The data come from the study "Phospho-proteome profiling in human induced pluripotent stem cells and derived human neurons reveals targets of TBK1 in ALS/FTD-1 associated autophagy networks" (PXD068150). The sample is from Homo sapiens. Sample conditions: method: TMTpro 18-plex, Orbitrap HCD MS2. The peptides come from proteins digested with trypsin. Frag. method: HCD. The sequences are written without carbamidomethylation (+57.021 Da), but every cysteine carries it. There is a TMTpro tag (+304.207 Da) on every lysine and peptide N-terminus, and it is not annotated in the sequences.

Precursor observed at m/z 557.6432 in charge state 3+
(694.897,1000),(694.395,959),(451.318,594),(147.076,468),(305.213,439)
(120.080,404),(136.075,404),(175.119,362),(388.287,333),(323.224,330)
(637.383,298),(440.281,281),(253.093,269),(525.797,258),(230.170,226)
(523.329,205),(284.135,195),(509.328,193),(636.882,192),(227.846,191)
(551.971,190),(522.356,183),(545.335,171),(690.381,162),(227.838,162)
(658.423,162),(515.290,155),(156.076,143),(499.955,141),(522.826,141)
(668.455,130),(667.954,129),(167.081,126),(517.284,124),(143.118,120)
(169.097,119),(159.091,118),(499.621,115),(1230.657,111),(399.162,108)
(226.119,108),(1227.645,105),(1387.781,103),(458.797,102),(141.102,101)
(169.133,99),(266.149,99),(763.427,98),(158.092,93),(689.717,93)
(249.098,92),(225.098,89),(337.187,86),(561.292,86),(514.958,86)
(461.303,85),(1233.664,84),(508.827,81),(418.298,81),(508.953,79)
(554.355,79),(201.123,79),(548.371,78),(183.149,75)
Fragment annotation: 147.076 is y1 +Q, 284.135 is y2 +H, 399.162 is y3 +D, 458.797 is b5(2+), 522.826 is b6(2+) +Q, 636.882 is b8(2+) +LD, 1387.781 is b9 +D, 694.395 is b9(2+), 545.335 is b2-17, 658.423 is b3-17, 551.971 is parent-17(3+), 305.213 is whole tag, 637.383 is b8(2+)+i, 694.897 is b9(2+)+i
Leading candidate: RTLLQQLDDHQ (confident, 99%)
Modified residues: only the fixed ones
Molecular formula: C65[13C]7H120N20[15N]2O23
Protein: Pre-mRNA-processing factor 40 homolog B (PRPF40B, Q6NWY9)
Organism: Homo sapiens
Stretches of unproven order: R1-Q5, L7-D8